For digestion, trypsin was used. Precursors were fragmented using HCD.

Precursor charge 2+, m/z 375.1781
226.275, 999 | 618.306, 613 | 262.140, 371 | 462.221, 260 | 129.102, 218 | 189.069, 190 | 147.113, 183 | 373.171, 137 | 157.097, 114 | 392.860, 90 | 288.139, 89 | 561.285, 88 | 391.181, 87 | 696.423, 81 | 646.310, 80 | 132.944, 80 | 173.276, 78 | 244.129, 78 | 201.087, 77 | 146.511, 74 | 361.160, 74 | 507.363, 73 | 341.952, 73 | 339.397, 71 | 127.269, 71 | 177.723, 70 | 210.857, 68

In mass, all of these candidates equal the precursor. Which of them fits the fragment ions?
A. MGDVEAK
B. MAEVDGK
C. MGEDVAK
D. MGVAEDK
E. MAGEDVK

D fits best. Tally of matched b and y ions: 4 for A, 2 for B, 4 for C, 8 for D and 2 for E.

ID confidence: 0.99
Assigned peaks: y1-H2O = 129.10, y1 = 147.11, int. GV = 157.10, b2 = 189.07, int. AE = 201.09, y2-H2O = 244.13, y2 = 262.14, b3 = 288.14, y3-H2O = 373.17, y3 = 391.18, y4 = 462.22, y5 = 561.29, y6 = 618.31